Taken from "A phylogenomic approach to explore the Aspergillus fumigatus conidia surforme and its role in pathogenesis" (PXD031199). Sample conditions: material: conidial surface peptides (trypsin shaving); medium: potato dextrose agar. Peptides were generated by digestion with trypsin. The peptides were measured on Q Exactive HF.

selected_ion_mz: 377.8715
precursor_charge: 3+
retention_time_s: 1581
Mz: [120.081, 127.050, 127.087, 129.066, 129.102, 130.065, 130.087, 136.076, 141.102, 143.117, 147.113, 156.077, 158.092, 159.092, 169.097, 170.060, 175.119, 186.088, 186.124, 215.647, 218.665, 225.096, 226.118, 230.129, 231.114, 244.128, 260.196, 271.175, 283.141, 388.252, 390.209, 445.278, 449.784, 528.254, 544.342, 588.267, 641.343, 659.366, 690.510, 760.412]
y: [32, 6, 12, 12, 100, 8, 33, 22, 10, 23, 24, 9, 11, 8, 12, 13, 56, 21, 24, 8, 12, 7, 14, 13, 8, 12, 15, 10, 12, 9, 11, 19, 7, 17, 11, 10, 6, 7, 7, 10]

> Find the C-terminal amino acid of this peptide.
Lysine, written K.

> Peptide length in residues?
It has 12 residues.

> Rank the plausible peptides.
* AGDKTDVGGALK	0.99

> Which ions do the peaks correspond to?
147.113 = y1; 260.196 = y2; 388.252 = y4; 445.278 = y5; 544.342 = y6; 659.366 = y7; 760.412 = y8; 129.066 = b2; 588.267 = b6; 129.102 = y1-H2O; 130.087 = y1-NH3; 186.088 = internal GGA